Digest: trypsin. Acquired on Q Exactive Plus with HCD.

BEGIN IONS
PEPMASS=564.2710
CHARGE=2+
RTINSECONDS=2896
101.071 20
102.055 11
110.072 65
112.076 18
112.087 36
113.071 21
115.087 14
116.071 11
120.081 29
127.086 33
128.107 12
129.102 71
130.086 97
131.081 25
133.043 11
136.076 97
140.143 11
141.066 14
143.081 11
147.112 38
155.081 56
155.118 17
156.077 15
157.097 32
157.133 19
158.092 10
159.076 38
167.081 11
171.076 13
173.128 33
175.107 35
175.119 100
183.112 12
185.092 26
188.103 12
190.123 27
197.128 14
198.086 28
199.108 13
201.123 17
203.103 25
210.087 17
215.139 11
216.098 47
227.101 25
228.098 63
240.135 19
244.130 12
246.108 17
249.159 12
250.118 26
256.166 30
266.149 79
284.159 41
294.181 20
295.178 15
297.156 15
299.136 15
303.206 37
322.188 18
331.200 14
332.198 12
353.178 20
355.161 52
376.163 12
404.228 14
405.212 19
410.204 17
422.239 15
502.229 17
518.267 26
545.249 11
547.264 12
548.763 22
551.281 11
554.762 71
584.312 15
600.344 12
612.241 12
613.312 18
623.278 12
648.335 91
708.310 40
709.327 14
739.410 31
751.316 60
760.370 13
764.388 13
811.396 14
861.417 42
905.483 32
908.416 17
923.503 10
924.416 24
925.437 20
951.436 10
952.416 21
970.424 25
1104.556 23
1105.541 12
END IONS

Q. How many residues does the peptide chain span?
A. 9 residues in total.

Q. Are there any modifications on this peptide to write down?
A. Negative.

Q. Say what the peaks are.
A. 147.112 (y1 +K), 294.181 (y2 +F), 422.239 (y3 +Q), 551.281 (y4 +E), 648.335 (y5 +P), 811.396 (y6 +Y), 925.437 (y7 +N), 203.103 (b2 +TT), 129.102 (y1-H2O), 130.086 (y1-NH3), 404.228 (y3-H2O), 405.212 (y3-NH3), 908.416 (y7-NH3), 185.092 (b2-H2O), 299.136 (b3-H2O), 175.107 (a2), 355.161 (PEQ internal), 502.229 (PEQF internal), 101.071 (imm(Q)), 102.055 (imm(E)), 120.081 (imm(F)), 136.076 (imm(Y))

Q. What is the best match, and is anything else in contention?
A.
  TTNYPEQFK (99%)